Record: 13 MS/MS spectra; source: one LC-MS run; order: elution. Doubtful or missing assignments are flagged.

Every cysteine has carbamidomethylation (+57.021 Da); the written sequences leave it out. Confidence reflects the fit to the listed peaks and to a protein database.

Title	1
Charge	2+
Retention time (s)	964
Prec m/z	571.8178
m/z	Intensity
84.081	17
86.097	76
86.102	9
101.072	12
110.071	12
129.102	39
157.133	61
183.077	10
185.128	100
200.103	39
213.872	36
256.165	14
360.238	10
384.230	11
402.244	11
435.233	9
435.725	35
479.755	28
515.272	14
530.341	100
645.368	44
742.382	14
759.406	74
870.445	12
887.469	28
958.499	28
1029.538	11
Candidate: LAAQNN(deam)GIGRK - 0.99
Modifications: deamidation on N6 | Elemental formula: C47H83N17O16
Annotated peaks:
immonium K-NH3 84.081
immonium L/I 86.097
immonium Q 101.072
y(1)-H2O 129.102
a(2) 157.133
b(2) 185.128
int. AQ 200.103
b(3) 256.165
y(3) 360.238
b(4) 384.230
y(8)-NH3++ 435.725
y(9)++ 479.755
y(10)++ 515.272
y(5) 530.341
y(6) 645.368
y(7)-NH3 742.382
y(7) 759.406
y(8)-NH3 870.445
y(8) 887.469
y(9) 958.499
y(10) 1029.538

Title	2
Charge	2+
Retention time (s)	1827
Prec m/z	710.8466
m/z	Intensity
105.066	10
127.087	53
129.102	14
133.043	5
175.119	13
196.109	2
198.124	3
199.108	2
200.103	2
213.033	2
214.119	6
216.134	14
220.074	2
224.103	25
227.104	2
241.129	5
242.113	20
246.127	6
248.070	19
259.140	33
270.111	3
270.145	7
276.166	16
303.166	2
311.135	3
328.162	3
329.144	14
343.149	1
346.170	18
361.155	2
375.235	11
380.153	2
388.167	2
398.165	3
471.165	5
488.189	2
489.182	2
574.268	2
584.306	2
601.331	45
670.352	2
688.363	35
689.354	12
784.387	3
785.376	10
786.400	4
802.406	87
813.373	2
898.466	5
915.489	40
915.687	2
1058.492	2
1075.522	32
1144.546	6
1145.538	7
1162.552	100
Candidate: SK(carb)SCINSPEVTR - 0.85
Modifications: carbamylation on K2 | Elemental formula: C56H97N19O22S
Annotated peaks:
immonium C(cam) 133.043
y(1) 175.119
int. PE-CO 199.108
int. SC-CO 220.074
int. PE 227.104
b(2)-H2O 241.129
b(2)-NH3 242.113
int. SC 248.070
b(2) 259.140
y(2) 276.166
b(3)-H2O 328.162
b(3)-NH3 329.144
b(3) 346.170
int. SCI 361.155
y(3) 375.235
int. CIN 388.167
b(4)-H2O 488.189
y(5)-NH3 584.306
y(5) 601.331
y(6)-H2O 670.352
y(6) 688.363
y(7)-H2O 784.387
y(7)-NH3 785.376
y(7) 802.406
y(8)-NH3 898.466
y(8) 915.489
y(9)-NH3 1058.492
y(9) 1075.522
y(10)-H2O 1144.546
y(10) 1162.552

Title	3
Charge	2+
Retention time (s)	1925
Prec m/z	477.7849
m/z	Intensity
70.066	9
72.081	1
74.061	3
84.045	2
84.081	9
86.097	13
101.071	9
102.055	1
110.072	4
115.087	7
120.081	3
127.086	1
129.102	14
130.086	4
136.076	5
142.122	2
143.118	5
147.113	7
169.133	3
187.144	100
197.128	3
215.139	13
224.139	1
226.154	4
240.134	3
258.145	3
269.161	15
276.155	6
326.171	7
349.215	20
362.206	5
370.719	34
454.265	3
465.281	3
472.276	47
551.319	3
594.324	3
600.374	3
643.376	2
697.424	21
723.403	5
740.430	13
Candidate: TLPK(carb)PVEK - 0.90
Modifications: carbamylation on K4 | Elemental formula: C43H75N11O13
Annotated peaks:
immonium P 70.066
immonium V 72.081
a(1) 74.061
immonium E-H2O 84.045
immonium K-NH3 84.081
immonium L/I 86.097
immonium E 102.055
y(1)-H2O 129.102
y(1)-NH3 130.086
y(1) 147.113
a(2) 187.144
b(2)-H2O 197.128
b(2) 215.139
y(2)-H2O 258.145
int. PK(carb) 269.161
y(2) 276.155
int. PVE 326.171
y(6)-NH3++ 362.206
y(6)++ 370.719
y(4)-H2O 454.265
b(4)-H2O 465.281
y(4) 472.276
int. PK(carb)PVE 594.324
y(5) 643.376
y(6)-NH3 723.403
y(6) 740.430

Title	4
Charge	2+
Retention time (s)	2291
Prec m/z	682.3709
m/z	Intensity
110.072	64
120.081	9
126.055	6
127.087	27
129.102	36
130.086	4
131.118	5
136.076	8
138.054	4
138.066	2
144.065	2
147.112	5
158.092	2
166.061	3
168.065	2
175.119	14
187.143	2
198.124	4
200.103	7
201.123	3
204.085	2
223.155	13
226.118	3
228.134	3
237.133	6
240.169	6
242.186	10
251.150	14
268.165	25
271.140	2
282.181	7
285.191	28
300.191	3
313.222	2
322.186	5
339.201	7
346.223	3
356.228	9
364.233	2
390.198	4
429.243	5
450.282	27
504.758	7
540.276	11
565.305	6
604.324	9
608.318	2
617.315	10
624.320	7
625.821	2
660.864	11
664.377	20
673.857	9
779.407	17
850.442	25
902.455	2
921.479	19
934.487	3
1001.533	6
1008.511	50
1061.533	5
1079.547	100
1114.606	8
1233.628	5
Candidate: IK(carb)ASAADVDKFR - 0.80 or (carb)-IKASAADVDKFR - 0.05
Annotated peaks (best match):
immonium F 120.081
y(1)-NH3 158.092
y(1) 175.119
b(2)-NH3 268.165
b(2) 285.191
y(2) 322.186
b(3)-NH3 339.201
b(3) 356.228
y(3) 450.282
y(9)++ 504.758
y(10)++ 540.276
y(4) 565.305
y(11)-NH3++ 617.315
y(11)++ 625.821
y(5) 664.377
p-NH3++ 673.857
y(6) 779.407
y(7) 850.442
y(8) 921.479
y(9) 1008.511
y(10)-H2O 1061.533
y(10) 1079.547
y(11)-NH3 1233.628

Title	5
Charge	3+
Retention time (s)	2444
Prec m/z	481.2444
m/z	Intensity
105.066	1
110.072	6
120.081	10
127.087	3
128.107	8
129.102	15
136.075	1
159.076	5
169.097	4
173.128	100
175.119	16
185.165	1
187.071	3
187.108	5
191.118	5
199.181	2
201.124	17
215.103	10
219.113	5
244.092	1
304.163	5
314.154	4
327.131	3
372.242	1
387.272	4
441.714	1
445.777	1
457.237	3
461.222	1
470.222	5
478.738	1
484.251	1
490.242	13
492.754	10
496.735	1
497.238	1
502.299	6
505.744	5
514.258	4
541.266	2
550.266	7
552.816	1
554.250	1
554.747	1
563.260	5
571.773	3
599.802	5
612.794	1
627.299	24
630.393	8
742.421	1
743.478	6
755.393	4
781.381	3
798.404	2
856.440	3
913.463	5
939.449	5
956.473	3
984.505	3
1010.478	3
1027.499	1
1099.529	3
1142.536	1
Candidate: no confident match

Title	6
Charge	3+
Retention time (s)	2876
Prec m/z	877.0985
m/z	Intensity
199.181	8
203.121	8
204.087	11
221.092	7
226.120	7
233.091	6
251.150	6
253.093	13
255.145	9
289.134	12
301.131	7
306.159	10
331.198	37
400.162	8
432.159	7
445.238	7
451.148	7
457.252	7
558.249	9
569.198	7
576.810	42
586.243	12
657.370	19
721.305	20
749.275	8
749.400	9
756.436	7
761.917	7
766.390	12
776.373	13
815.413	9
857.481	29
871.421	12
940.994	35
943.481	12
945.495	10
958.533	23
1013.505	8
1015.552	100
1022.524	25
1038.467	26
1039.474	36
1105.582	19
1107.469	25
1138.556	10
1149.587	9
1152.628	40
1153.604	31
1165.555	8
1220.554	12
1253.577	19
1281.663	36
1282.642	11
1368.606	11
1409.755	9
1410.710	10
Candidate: not identified

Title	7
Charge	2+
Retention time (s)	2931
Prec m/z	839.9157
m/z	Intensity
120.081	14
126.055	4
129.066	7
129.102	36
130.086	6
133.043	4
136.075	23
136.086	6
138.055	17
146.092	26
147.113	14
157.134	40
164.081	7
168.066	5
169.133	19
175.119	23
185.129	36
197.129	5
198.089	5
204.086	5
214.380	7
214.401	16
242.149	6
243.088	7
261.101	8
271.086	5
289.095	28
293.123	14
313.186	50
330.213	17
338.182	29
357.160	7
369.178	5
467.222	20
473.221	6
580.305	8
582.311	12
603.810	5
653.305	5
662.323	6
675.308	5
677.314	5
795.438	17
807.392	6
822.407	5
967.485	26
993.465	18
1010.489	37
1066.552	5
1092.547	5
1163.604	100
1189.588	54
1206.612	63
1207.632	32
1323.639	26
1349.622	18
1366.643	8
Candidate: no reliable match

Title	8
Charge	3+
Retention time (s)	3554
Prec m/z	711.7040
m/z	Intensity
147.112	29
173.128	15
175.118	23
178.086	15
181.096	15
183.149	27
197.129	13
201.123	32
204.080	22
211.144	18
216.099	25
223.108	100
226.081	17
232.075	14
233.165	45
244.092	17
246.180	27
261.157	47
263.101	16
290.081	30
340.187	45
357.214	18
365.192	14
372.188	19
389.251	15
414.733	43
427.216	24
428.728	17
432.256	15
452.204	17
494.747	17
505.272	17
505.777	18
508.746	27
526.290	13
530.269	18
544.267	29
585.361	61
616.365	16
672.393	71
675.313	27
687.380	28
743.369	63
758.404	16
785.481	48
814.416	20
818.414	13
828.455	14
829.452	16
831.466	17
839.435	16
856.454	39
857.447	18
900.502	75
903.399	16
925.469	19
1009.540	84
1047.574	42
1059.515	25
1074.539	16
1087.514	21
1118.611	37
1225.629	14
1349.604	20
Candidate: LFNTVNEIQNENTALKNK(carb) - 0.30 or LFNTVNEIQNENTALK(carb)NK - 0.05
Annotated peaks (best match):
a(2) 233.165
b(2) 261.157
y(3) 432.256
b(7) 818.414
y(7) 831.466
y(9) 1074.539

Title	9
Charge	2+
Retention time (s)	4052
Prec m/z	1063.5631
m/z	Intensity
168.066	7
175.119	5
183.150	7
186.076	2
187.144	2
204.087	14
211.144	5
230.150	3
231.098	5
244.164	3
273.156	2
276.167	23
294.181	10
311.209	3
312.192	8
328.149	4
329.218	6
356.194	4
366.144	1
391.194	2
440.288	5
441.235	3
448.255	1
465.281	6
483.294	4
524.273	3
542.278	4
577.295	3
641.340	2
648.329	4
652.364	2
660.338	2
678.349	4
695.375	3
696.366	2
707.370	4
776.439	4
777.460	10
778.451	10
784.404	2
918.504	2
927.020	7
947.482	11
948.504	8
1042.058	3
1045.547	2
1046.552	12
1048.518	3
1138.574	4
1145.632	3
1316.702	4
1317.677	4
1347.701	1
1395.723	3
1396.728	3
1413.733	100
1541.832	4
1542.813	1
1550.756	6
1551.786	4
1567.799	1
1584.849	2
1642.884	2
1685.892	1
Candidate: TEPLTK(carb)PGNVVGLEASVDTR - 0.90
Modifications: carbamylation on K6 | Elemental formula: C90H152N26O33
Annotated peaks:
y(1) 175.119
int. PL-CO 183.150
int. PL 211.144
b(2) 231.098
int. TK(carb) 273.156
y(2) 276.167
int. PLT-H2O 294.181
int. PLT 312.192
b(3) 328.149
y(3) 391.194
b(4) 441.235
int. PLTK(carb) 483.294
b(5)-H2O 524.273
b(5) 542.278
y(5) 577.295
y(6) 648.329
b(6)-H2O 695.375
b(6)-NH3 696.366
y(14)++ 707.370
y(15)-NH3++ 784.404
y(9) 947.482
y(18)++ 948.504
y(10) 1046.552
y(11) 1145.632
y(13) 1316.702
y(14)-H2O 1395.723
y(14)-NH3 1396.728
y(14) 1413.733
y(15)-NH3 1567.799
y(15) 1584.849
y(16) 1685.892

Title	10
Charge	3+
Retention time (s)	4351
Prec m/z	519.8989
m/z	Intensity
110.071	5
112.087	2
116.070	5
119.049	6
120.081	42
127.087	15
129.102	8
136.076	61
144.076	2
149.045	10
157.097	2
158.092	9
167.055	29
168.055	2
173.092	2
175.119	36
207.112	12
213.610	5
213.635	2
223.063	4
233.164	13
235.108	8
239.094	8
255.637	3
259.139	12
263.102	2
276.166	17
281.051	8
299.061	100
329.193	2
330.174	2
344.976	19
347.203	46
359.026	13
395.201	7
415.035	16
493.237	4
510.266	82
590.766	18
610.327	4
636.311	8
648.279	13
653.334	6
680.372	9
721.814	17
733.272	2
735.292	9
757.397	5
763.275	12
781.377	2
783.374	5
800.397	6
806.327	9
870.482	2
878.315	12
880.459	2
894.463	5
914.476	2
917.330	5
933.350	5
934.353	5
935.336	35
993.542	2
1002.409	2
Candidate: IFDSFEDGIYATR, carrying an aluminium ion in place of three protons (+23.958 Da) at an undetermined site - 0.90
Annotated peaks:
immonium R-NH3 112.087
immonium F 120.081
immonium Y 136.076
y(1)-NH3 158.092
int. AT 173.092
y(1) 175.119
int. SF-CO 207.112
a(2) 233.164
int. SF 235.108
y(4)++ 255.637
y(2)-NH3 259.139
y(2) 276.166
y(3)-H2O 329.193
y(3)-NH3 330.174
y(3) 347.203
y(4)-NH3 493.237
y(4) 510.266
y(6) 680.372
b(7) 878.315
b(8)-H2O 917.330
b(8) 935.336

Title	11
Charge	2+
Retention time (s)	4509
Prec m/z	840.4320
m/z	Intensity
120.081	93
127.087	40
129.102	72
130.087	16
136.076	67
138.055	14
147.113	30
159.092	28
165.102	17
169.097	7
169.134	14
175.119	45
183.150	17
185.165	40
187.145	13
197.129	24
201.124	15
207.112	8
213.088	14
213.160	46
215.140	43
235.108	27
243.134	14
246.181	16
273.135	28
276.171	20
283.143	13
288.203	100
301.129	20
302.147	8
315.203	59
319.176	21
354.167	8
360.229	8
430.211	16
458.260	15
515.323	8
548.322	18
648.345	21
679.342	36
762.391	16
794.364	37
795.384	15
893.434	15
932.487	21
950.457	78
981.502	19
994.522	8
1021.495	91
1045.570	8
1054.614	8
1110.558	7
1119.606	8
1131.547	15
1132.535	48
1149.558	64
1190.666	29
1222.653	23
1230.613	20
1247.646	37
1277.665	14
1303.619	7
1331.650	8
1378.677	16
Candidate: FSLTGGNWDSVSLPAK via the M+1 peak - 0.75
Annotated peaks:
immonium F 120.081
y(1)-H2O 129.102
y(1)-NH3 130.087
y(1) 147.113
immonium W 159.092
y(2)-NH3 201.124
a(2) 207.112
b(2) 235.108
y(3) 315.203
y(5) 515.323
y(12) 1230.613
y(13) 1331.650

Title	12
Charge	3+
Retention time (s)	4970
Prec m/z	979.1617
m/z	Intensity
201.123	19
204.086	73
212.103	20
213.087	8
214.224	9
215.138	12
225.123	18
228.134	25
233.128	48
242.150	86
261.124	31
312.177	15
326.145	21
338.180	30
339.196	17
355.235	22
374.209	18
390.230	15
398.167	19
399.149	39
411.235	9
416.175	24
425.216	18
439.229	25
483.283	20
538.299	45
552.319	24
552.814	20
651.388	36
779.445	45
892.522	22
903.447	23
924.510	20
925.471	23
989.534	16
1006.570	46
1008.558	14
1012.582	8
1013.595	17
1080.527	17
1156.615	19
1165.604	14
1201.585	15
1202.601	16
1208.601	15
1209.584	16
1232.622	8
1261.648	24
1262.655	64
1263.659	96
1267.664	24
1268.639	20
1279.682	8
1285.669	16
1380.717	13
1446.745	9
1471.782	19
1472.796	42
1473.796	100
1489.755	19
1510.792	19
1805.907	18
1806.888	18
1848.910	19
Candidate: QTADIVGTVTTPFDGFETMTLNLK(carb)HR - 0.40
Annotated peaks:
b(2)-H2O 212.103
b(2)-NH3 213.087
y(2) 312.177
b(4)-H2O 398.167
b(4)-NH3 399.149
b(4) 416.175
y(3) 483.283
y(9) 1156.615
y(10)-H2O 1267.664
y(10)-NH3 1268.639
y(10) 1285.669
y(12) 1489.755
y(15) 1848.910

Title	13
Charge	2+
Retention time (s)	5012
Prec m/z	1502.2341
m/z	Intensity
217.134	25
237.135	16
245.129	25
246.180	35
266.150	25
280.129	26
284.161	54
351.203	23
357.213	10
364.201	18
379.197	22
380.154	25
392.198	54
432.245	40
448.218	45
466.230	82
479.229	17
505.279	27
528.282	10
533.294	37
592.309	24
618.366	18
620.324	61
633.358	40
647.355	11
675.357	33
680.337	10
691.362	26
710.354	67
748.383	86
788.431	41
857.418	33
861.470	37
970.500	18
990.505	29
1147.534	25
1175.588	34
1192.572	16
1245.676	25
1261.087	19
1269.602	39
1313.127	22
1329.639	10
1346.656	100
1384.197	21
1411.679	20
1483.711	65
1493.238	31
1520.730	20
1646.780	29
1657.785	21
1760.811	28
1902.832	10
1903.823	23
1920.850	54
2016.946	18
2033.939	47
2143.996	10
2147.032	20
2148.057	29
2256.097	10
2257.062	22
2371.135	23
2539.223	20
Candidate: VHGSEGLFCTIN(deam)DVIDREVLDAAGSSLK - 0.40
Annotated peaks:
b(2) 237.135
y(7) 633.358
b(7) 680.337
y(8) 748.383
y(9) 861.470
y(12) 1245.676
y(25)-H2O++ 1346.656
p-H2O++ 1493.238
b(20) 2256.097
b(21) 2371.135

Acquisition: The analysed material came from Dreissena polymorpha. Cleaved with trypsin. Analysis was carried out on Q Exactive HF.